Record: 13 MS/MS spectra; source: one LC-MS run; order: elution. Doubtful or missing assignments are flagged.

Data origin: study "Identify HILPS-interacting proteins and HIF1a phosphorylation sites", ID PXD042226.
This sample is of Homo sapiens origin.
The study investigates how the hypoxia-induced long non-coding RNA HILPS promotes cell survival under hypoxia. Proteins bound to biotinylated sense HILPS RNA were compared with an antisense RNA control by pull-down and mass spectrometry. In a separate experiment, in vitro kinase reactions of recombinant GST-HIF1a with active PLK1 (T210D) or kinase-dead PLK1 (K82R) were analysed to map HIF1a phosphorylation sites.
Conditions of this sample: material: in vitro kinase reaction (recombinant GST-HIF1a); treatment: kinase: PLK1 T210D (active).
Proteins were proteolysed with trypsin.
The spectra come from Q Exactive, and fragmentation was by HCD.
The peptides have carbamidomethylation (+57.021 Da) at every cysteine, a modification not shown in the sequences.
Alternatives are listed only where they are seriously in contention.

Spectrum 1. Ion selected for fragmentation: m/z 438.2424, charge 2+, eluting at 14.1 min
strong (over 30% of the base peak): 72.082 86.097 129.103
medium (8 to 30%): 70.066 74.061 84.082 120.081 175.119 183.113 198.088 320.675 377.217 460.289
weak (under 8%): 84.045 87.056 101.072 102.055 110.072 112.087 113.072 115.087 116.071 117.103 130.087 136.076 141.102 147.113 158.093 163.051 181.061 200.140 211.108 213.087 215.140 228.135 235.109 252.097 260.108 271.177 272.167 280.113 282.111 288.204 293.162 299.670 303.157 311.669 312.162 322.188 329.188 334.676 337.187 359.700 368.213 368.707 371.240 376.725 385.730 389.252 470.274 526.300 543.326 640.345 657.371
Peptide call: unknown

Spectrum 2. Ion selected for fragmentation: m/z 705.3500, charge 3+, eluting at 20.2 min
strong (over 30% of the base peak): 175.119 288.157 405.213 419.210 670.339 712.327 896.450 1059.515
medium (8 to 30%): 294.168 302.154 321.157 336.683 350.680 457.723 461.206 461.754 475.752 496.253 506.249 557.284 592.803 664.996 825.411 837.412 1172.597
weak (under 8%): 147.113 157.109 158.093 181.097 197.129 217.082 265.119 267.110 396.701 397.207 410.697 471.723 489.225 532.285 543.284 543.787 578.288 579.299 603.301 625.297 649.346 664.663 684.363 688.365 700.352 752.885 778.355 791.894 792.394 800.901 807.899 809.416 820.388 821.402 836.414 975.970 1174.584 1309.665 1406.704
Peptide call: unassigned

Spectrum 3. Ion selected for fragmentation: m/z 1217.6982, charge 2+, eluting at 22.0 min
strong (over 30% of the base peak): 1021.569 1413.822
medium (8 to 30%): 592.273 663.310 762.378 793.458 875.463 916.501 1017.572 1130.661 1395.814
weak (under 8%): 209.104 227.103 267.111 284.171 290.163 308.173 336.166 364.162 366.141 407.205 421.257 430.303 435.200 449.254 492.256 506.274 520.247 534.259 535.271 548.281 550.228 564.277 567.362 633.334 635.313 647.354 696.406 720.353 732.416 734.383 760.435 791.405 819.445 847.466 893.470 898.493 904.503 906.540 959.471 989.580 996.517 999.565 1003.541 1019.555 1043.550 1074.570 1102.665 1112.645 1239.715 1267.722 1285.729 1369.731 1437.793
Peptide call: none found

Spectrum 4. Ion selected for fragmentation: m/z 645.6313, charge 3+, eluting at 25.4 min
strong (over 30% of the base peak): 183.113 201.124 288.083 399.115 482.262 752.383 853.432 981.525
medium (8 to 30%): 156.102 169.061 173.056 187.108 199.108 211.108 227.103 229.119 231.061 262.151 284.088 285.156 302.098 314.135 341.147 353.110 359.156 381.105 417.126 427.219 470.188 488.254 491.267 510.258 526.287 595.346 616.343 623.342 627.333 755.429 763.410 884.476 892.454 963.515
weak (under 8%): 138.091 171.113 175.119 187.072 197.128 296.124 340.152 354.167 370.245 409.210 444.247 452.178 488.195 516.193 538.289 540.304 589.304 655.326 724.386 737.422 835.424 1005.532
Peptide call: no confident match
Some peaks fit a peptide that may have been co-isolated: LGNIEFKPESR (2+, m/z 645.35): 171.113 (b2); 175.119 (y1); 262.151 (y2); 285.156 (b3); 616.343 (y5); 763.410 (y6); 892.454 (y7); 1005.532 (y8)

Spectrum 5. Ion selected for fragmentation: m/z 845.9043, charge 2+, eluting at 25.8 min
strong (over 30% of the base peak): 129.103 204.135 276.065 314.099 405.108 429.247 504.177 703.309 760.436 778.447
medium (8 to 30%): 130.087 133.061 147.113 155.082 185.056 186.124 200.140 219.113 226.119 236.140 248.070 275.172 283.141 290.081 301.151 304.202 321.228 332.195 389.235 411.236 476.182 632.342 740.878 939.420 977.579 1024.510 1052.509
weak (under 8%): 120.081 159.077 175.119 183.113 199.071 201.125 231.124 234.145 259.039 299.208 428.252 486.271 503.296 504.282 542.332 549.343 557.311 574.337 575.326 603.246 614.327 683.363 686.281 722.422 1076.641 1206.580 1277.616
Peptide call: no confident match

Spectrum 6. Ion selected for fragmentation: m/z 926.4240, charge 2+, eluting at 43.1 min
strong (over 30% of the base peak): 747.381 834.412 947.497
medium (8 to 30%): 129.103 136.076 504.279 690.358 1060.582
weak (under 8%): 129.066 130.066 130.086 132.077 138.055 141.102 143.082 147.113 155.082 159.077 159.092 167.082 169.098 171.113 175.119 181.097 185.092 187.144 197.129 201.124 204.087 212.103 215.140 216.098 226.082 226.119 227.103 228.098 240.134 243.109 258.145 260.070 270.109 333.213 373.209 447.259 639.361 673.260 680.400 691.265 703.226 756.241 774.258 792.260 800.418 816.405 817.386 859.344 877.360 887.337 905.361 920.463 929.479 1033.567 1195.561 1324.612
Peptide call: unassigned

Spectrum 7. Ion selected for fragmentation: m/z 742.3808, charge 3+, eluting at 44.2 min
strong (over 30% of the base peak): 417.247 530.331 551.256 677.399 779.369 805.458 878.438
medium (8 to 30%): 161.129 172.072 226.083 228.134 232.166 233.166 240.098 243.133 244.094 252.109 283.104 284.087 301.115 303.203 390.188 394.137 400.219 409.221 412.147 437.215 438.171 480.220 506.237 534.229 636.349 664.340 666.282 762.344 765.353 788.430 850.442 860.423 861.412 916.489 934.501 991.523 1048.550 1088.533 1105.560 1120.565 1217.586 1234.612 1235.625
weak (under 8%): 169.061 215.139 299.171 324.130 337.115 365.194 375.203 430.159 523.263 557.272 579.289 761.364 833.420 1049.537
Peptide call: none found

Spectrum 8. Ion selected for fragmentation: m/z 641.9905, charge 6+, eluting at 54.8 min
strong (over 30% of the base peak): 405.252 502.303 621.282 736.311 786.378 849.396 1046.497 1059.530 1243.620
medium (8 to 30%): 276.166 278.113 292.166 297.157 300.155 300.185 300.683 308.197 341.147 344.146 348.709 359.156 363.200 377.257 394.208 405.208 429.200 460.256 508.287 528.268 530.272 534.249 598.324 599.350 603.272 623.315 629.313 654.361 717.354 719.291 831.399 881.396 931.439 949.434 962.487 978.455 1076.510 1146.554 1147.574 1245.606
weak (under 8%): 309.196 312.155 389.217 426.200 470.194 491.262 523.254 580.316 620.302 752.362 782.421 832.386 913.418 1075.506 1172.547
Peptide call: ALDEVTSSQPPPLPPPPPPAQETQEPSPILDSEETR (90%)
Bonds covered: 15 of 35
Residues whose order the peaks leave open: A1-D3, S7-Q9, P10-E25, T35-R36
Interpreted peaks: 276.166 (y2); 405.208 (y3); 534.249 (y4); 621.282 (y5); 736.311 (y6); 849.396 (y7); 962.487 (y8); 1059.530 (y9); 530.272 (y9^2); 1146.554 (y10); 1243.620 (y11); 300.155 (b3); 429.200 (b4); 528.268 (b5); 629.313 (b6); 931.439 (b9); 603.272 (y5-18); 719.291 (y6-17); 913.418 (b9-18); 292.166 (internal-PPP); 297.157 (internal-PAQ); 308.197 (internal-PPL); 341.147 (internal-QET-18); 344.146 (internal-DEV); 359.156 (internal-QET); 363.200 (internal-PPPA); 389.217 (internal-PPPP); 394.208 (internal-PPAQ); 405.252 (internal-PPPL); 426.200 (internal-PAQE); 460.256 (internal-PPPPA); 491.262 (internal-PPPAQ); 502.303 (internal-PPPLP); 523.254 (internal-PPAQE); 620.302 (internal-PPPAQE)

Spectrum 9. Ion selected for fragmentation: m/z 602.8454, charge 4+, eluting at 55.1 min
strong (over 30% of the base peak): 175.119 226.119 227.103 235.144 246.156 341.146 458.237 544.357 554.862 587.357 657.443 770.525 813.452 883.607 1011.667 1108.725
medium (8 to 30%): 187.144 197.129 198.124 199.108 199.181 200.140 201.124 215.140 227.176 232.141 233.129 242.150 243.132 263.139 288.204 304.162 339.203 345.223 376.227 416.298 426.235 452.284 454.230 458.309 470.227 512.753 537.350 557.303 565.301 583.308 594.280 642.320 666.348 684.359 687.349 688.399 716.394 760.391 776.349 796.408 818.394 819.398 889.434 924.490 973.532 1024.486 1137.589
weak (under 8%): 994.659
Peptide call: YPEDKITPENLPQILLQLKR (90%)
Bonds covered: 9 of 19
Residues whose order the peaks leave open: Y1-N10, L18-K19
Interpreted peaks: 175.119 (y1); 416.298 (y3); 544.357 (y4); 657.443 (y5); 770.525 (y6); 883.607 (y7); 1011.667 (y8); 1108.725 (y9); 554.862 (y9^2); 594.280 (b10^2); 200.140 (y3-17^2); 924.490 (b16-17^2); 233.129 (a2); 339.203 (internal-LPQ); 341.146 (internal-PEN); 452.284 (internal-LPQI); 454.230 (internal-PENL); 470.227 (internal-PEDK); 583.308 (internal-PEDKI); 684.359 (internal-PEDKIT)

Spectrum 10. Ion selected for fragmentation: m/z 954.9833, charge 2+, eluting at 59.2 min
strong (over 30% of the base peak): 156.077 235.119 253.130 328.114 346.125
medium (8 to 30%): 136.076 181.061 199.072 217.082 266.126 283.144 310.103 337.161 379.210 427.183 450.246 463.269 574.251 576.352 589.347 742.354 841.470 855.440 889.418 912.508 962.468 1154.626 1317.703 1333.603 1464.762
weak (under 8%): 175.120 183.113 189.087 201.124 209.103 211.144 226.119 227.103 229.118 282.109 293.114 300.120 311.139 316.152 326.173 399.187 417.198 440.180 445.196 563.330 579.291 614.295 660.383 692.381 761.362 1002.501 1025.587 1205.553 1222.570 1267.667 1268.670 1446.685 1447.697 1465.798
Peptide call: no confident match

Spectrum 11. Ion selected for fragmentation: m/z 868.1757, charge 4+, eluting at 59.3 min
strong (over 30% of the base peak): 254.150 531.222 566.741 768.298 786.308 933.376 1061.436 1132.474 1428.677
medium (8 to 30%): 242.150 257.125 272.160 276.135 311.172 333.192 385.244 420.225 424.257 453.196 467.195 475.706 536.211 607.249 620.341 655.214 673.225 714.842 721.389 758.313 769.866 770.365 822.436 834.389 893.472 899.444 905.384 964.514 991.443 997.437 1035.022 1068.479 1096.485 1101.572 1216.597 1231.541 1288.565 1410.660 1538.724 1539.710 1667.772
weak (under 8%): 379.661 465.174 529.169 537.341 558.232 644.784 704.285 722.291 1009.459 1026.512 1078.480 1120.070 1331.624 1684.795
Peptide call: M(ox)EHDGSLFQAVGIGTLLQQPDDHAATTSLSWK (99%)
Bonds covered: 22 of 31
Residues whose order the peaks leave open: M1-D4, G5-S6, G14-L16, S28-L29, W31-K32
Interpreted peaks: 333.192 (y2); 420.225 (y3); 620.341 (y5); 721.389 (y6); 822.436 (y7); 893.472 (y8); 964.514 (y9); 1101.572 (y10); 1216.597 (y11); 1331.624 (y12); 1428.677 (y13); 714.842 (y13^2); 1684.795 (y15); 899.444 (y16^2); 1035.022 (y19^2); 1120.070 (y21^2); 529.169 (b4); 673.225 (b6); 786.308 (b7); 933.376 (b8); 467.195 (b8^2); 1061.436 (b9); 531.222 (b9^2); 1132.474 (b10); 566.741 (b10^2); 1231.541 (b11); 1288.565 (b12); 644.784 (b12^2); 1410.660 (y13-18); 1538.724 (y14-18); 1539.710 (y14-17); 769.866 (y14-18^2); 770.365 (y14-17^2); 1667.772 (y15-17); 834.389 (y15-17^2); 1026.512 (y19-17^2); 465.174 (b4-64); 655.214 (b6-18); 768.298 (b7-18); 997.437 (b9-64); 1068.479 (b10-64); 558.232 (b10-17^2); 758.313 (a7); 905.384 (a8); 242.150 (internal-LQ); 254.150 (internal-IGT-18); 257.125 (internal-QQ); 272.160 (internal-IGT); 276.135 (internal-FQ); 385.244 (internal-IGTL); 536.211 (internal-PDDHA); 607.249 (internal-PDDHAA)

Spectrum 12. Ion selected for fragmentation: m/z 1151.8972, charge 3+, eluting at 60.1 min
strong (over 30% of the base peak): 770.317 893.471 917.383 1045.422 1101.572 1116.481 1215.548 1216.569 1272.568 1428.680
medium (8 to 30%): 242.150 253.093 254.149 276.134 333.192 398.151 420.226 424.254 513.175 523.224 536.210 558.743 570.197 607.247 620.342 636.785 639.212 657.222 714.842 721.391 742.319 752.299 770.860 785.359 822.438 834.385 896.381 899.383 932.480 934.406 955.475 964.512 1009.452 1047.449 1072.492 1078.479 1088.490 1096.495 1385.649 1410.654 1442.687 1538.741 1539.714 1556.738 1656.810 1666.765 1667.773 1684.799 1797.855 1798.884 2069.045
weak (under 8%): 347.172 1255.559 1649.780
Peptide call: MEHDGSLFQAVGIGTLLQQPDDHAATTSLSWK (99%)
Bonds covered: 24 of 31
Residues whose order the peaks leave open: M1-H3, T15-L16, P20-D22, S28-L29, W31-K32
Interpreted peaks: 333.192 (y2); 420.226 (y3); 620.342 (y5); 721.391 (y6); 822.438 (y7); 893.471 (y8); 964.512 (y9); 1101.572 (y10); 1428.680 (y13); 714.842 (y13^2); 1556.738 (y14); 1684.799 (y15); 2069.045 (y19); 398.151 (b3); 513.175 (b4); 570.197 (b5); 657.222 (b6); 770.317 (b7); 917.383 (b8); 523.224 (b9^2); 1116.481 (b10); 558.743 (b10^2); 1215.548 (b11); 1272.568 (b12); 636.785 (b12^2); 1385.649 (b13); 1442.687 (b14); 1656.810 (b16); 1410.654 (y13-18); 1538.741 (y14-18); 1539.714 (y14-17); 1666.765 (y15-18); 1667.773 (y15-17); 834.385 (y15-17^2); 639.212 (b6-18); 752.299 (b7-18); 899.383 (b8-18); 1255.559 (b12-17); 742.319 (a7); 1088.490 (a10); 242.150 (internal-LQ); 253.093 (internal-HD); 276.134 (internal-FQ); 347.172 (internal-FQA); 536.210 (internal-PDDHA); 607.247 (internal-PDDHAA)

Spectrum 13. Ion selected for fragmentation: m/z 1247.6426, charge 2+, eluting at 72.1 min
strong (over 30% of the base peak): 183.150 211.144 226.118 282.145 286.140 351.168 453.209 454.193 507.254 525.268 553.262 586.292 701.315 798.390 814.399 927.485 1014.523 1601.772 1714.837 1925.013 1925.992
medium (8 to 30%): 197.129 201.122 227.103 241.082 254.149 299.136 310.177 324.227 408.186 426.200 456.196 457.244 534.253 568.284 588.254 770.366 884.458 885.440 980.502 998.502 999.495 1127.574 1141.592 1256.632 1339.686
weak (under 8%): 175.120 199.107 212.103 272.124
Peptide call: unknown
Some peaks fit a peptide that may have been co-isolated: QGLNGVPILSEEELSLLDEFYK (2+, m/z 1247.14): 310.177 (y2); 457.244 (y3); 586.292 (y4); 701.315 (y5); 814.399 (y6); 927.485 (y7); 1714.837 (y14)